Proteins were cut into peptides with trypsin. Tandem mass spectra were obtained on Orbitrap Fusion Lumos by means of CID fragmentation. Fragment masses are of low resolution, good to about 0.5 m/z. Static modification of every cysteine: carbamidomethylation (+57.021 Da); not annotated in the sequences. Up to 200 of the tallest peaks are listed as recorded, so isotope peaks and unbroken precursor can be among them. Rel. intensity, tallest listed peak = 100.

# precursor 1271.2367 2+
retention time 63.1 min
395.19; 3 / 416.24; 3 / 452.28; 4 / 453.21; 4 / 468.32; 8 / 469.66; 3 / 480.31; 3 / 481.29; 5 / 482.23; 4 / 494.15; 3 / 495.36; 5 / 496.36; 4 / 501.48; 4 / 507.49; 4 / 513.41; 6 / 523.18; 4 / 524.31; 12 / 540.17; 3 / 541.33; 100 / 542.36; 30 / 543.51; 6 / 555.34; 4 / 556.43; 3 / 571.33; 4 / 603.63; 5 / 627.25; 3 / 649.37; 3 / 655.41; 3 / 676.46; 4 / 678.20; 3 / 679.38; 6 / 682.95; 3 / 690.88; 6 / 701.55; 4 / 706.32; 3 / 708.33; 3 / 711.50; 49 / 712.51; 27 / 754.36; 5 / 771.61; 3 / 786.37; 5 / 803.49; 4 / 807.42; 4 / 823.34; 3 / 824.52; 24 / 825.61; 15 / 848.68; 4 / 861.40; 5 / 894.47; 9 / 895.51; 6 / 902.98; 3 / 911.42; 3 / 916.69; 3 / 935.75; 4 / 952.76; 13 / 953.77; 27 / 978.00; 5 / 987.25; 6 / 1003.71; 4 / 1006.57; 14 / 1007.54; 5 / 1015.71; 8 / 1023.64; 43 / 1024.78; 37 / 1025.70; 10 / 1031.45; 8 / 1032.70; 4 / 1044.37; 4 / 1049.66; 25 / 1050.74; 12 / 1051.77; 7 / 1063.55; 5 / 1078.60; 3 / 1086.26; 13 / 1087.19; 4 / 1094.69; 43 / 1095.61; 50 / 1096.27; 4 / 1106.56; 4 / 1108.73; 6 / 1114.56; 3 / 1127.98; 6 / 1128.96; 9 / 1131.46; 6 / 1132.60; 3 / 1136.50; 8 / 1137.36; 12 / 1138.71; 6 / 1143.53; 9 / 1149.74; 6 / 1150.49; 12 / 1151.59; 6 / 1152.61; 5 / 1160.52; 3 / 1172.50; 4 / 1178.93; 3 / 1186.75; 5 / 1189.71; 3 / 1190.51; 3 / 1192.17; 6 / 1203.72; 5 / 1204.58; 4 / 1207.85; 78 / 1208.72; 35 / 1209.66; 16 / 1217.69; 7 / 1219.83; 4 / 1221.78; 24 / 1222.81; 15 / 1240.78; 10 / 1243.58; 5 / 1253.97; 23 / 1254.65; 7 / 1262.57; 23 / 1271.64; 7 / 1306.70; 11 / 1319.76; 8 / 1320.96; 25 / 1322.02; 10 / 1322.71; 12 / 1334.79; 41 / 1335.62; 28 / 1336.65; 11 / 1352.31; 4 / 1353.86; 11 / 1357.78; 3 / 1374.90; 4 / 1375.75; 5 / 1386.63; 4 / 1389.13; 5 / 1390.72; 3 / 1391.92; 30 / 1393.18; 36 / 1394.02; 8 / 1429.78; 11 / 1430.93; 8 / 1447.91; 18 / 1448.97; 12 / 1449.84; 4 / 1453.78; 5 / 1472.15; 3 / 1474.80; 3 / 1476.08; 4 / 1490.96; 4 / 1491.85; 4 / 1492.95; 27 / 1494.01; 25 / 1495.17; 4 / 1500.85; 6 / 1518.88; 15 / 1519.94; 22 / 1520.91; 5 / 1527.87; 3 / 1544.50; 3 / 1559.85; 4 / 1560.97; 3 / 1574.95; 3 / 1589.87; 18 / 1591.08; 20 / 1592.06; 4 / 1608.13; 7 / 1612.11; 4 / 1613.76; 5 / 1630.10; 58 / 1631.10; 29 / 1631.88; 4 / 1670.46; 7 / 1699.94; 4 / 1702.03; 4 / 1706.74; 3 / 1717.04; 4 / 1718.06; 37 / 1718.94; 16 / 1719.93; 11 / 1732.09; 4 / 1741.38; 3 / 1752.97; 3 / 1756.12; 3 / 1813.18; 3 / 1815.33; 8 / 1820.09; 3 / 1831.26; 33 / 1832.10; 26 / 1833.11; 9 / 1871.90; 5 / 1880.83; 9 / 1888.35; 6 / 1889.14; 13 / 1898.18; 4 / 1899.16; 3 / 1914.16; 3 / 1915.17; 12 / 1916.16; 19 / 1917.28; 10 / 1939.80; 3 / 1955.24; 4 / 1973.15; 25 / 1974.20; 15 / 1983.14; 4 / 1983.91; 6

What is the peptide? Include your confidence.
GLVTAAGGPTSHTAILAAQIGIPAVVR [0.99]

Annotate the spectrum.
541.33 (y5) | 1207.85 (y12) | 1630.10 (y16) | 711.50 (y7) | 1023.64 (y10) | 1094.69 (y11) | 1334.79 (b15) | 1718.06 (b19) | 1208.72 (y12 isotope) | 1831.26 (b20) | 1391.92 (y14) | 542.36 (y5 isotope) | 1631.10 (y16 isotope) | 1335.62 (b15 isotope) | 1492.95 (y15) | 712.51 (y7 isotope) | 1832.10 (b20 isotope) | 1320.96 (y13) | 1494.01 (y15 isotope) | 1049.66 (b12) | 1221.78 (b14) | 824.52 (y8) | 1262.57 (p-H2O++) | 1589.87 (b18) | 1447.91 (b16) | 1718.94 (b19 isotope) | 1518.88 (b17) | 1222.81 (b14 isotope) | 952.76 (y9) | 1086.26 (y23++) | 1915.17 (y19) | 1448.97 (b16 isotope) | 1050.74 (b12 isotope) | 524.31 (y5-NH3) | 1429.78 (b16-H2O) | 1322.02 (y13 isotope) | 894.47 (b11-H2O) | 1430.93 (b16-H2O isotope) | 895.51 (b11-H2O isotope) | 513.41 (b6) | 1500.85 (b17-H2O) | 1203.72 (b14-H2O) | 495.36 (b6-H2O) | 1374.90 (y14-NH3) | 1983.14 (b22-H2O) | 1204.58 (b14-H2O isotope) | 1717.04 (y17) | 1955.24 (y20-NH3) | 1612.11 (y16-H2O) | 1898.18 (y19-NH3) | 1899.16 (y19-NH3 isotope)